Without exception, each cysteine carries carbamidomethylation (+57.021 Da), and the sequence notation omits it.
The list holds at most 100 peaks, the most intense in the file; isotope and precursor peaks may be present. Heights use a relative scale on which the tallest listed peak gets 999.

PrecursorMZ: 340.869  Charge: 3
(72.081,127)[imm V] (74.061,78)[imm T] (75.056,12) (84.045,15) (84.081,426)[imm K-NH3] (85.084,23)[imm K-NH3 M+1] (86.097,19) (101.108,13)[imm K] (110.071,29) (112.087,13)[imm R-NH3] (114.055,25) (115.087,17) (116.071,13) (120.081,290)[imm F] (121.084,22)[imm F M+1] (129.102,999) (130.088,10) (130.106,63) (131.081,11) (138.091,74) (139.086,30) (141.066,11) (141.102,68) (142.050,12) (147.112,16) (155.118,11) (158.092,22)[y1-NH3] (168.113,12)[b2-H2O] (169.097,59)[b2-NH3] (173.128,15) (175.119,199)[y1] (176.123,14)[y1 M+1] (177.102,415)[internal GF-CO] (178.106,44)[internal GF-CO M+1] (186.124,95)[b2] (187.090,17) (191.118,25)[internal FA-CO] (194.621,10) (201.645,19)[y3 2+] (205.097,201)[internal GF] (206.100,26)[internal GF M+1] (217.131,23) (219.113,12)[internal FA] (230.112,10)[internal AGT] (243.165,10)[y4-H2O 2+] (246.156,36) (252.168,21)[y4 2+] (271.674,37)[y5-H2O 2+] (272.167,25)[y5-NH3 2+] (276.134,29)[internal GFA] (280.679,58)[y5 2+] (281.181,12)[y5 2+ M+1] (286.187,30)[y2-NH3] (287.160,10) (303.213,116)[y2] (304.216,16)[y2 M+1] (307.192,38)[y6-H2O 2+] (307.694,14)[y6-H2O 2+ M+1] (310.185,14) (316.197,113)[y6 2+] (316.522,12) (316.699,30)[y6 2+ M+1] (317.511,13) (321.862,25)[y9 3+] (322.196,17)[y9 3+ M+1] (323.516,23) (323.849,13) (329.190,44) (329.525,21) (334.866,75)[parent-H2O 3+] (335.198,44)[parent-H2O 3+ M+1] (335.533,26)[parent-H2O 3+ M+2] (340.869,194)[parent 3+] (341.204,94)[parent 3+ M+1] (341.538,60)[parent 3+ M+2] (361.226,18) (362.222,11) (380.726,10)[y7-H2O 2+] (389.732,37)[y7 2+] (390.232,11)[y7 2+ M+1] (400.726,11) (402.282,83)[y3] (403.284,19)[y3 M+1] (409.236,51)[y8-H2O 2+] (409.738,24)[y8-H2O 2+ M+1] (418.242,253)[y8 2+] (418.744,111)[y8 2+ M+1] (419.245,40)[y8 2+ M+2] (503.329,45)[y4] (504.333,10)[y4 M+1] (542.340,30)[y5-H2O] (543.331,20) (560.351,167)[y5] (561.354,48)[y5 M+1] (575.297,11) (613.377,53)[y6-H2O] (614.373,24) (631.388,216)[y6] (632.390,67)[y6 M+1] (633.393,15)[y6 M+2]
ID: GKGFAGTVKR
Assignment confidence: almost certain
Explained intensity: 72% | Bonds covered: 9 of 9 | Precursor neutral mass: 1019.585 Da

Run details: Sample details: method: data-dependent acquisition. Proteolytic enzyme: trypsin. Note that fragmentation was by HCD.